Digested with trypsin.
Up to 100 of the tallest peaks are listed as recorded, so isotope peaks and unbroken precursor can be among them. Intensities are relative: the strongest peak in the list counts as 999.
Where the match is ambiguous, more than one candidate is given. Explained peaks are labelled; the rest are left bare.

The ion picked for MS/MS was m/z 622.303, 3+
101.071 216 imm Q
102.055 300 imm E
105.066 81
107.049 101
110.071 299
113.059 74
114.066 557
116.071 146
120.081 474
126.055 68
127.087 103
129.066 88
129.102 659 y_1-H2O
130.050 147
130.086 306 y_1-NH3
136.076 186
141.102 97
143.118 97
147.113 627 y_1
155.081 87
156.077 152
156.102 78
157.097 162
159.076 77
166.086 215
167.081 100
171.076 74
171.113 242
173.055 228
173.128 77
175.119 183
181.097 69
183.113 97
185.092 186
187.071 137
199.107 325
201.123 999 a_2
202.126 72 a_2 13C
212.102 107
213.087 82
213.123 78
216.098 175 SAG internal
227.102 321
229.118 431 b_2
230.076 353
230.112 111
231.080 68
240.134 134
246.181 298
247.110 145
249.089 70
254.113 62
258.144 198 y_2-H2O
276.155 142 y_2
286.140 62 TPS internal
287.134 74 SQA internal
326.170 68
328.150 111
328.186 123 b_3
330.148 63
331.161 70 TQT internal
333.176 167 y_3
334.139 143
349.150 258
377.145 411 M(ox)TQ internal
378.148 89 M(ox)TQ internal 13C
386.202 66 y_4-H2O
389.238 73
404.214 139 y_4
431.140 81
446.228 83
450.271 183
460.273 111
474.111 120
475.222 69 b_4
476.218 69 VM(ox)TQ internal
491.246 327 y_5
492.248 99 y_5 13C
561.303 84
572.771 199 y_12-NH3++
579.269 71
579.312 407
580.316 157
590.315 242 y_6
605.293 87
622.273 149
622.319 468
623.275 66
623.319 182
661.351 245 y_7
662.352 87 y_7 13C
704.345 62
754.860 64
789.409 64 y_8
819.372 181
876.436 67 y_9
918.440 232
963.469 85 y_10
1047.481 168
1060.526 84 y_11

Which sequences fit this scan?
1. DIVM(ox)TQTPSSQAVSAGEK (prob. 99%)

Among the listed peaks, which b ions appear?
b2, b3 and b4.

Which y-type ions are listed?
y1, y2, y3, y4, y5, y6, y7, y8, y9, y10 and y11.

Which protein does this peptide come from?
Ig-like domain-containing protein (Igkvl6, F1M1R0), residues 52 to 69 (shared; other genes: 1).

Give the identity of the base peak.
Ion a_2 is the peak at m/z 201.123: the first 2 residues (DI), charge 1+, minus CO.